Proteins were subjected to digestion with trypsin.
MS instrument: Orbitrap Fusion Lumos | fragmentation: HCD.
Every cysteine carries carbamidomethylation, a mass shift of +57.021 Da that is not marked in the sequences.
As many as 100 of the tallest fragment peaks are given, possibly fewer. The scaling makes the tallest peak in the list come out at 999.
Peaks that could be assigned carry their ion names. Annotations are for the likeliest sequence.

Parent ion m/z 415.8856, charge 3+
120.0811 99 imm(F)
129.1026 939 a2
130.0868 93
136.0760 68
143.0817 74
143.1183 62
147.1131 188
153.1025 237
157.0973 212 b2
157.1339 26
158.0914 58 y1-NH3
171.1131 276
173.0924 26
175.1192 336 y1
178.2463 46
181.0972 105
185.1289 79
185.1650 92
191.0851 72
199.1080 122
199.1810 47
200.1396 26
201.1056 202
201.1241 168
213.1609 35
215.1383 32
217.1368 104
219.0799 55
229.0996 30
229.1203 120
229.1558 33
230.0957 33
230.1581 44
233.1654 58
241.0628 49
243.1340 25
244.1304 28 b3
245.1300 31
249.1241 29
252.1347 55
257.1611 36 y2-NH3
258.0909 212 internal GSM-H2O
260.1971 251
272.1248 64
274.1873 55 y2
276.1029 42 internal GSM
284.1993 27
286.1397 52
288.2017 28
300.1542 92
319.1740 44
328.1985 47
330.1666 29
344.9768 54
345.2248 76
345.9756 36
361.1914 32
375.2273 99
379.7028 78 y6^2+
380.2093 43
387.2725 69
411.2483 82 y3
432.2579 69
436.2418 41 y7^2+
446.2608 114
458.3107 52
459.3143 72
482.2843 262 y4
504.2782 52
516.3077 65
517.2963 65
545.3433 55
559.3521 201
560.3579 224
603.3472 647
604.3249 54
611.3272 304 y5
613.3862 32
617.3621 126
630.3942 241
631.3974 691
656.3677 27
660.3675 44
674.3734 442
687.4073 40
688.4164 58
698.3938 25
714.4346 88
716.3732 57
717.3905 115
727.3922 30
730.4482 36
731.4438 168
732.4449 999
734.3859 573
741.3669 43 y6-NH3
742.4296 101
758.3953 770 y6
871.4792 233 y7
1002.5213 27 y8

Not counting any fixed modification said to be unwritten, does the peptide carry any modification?
No, none to report.

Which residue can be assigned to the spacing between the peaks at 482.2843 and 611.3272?
They sit 129.0429 apart, and that matches glutamate (E) (residue mass 129.0426).

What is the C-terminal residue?
Arginine (R).

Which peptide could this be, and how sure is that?
VGSMIFEAHVR, 99%
Apparently also in the isolation window: GVDLADIK, 2+, precursor 415.73. Ions: y1 147.11, y2 260.20, b3 272.12, y3 375.23, y4 446.26, y6 674.37